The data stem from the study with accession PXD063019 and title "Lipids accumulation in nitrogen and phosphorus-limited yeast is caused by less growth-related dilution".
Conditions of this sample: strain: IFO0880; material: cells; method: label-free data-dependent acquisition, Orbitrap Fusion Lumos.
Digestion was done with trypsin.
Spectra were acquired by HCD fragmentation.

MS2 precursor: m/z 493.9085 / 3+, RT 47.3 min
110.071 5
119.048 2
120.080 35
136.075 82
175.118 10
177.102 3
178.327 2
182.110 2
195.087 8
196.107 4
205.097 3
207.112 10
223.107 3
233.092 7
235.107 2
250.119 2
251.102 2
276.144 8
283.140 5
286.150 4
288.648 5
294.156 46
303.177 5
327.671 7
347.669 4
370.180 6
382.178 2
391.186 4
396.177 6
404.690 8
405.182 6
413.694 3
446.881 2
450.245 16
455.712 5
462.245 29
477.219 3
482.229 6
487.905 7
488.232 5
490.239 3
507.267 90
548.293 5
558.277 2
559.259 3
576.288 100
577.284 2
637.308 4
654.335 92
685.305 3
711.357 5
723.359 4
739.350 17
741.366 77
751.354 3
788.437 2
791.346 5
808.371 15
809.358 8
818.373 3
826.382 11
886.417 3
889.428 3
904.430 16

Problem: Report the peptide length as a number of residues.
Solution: Length: 13 residues.

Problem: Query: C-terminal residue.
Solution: R (arginine).

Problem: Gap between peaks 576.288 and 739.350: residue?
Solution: The gap comes to 163.062. The residue that fits is tyrosine (Y), residue mass 163.063.

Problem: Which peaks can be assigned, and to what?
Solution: H immonium 110.071 | F immonium 120.080 | Y immonium 136.075 | y1+ 175.118 | internal FG-CO 177.102 | b2+ 195.087 | b4++ 196.107 | internal FG 205.097 | internal SF-CO 207.112 | internal YS-CO 223.107 | internal YS-H2O 233.092 | internal SF 235.107 | internal YS 251.102 | b3-H2O+ 276.144 | internal PAN 283.140 | y2-NH3+ 286.150 | b6++ 288.648 | b3+ 294.156 | y2+ 303.177 | y5++ 327.671 | b7++ 370.180 | b8-H2O++ 404.690 | b8-NH3++ 405.182 | b8++ 413.694 | y3+ 450.245 | b5+ 462.245 | prec-H2O+++ 487.905 | prec-NH3+++ 488.232 | y4-NH3+ 490.239 | y4+ 507.267 | a6+ 548.293 | b6-H2O+ 558.277 | b6-NH3+ 559.259 | b6+ 576.288 | y5-NH3+ 637.308 | y5+ 654.335 | a7+ 711.357 | y6-H2O+ 723.359 | b7+ 739.350 | y6+ 741.366 | b8-H2O+ 808.371 | b8-NH3+ 809.358 | b8+ 826.382 | y7-H2O+ 886.417 | y7+ 904.430

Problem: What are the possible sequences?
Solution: HGVPANYSFGFQR
Estimated probability: 0.99

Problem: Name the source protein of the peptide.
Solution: RHTO0S16e04082g1_1 (RHTO0S_16e04082g, A0A061BE63, Rhodotorula toruloides), residues 93 to 105 (not unique: other genes encoding it, 3).

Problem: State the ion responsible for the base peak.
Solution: Ion b6+ is the peak at m/z 576.288: the first 6 residues (HGVPAN), charge 1+.

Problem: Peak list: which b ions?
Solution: b2, b3, b4, b5, b6, b7 and b8.

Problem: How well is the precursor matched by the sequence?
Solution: We calculate m/z 493.9091, so the error is -1.2 ppm.